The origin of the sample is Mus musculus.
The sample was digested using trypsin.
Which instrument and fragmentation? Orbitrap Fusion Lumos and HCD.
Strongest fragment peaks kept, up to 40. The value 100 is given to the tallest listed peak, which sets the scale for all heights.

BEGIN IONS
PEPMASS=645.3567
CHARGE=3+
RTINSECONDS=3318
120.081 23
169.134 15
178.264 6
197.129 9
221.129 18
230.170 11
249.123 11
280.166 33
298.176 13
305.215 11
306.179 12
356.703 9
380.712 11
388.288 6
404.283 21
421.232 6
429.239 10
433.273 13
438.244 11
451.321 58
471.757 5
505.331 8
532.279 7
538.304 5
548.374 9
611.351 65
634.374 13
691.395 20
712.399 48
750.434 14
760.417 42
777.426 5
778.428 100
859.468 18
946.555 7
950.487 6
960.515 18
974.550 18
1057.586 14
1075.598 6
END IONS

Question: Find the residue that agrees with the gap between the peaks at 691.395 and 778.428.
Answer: The gap amounts to 87.033; the matching residue is serine (S) at residue mass 87.032.

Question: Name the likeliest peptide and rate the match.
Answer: (tmtpro)-VTEGSPVTFTC(cam)K(tmtpro) (high)

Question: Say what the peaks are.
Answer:
120.081  imm(F)
169.134  int. PV-CO
197.129  int. PV
221.129  int. TF-CO
249.123  int. TF
280.166  int. PVT-H2O
298.176  int. PVT
305.215  tag ion
306.179  y2++
356.703  y3++
404.283  b1
421.232  y4-H2O++
451.321  y1
471.757  y5-H2O++
505.331  b2
611.351  y2
634.374  b3
691.395  b4
712.399  y3
750.434  a5
760.417  b5-H2O
778.428  b5
859.468  y4
946.555  a7
960.515  y5
974.550  b7
1057.586  b8-H2O
1075.598  b8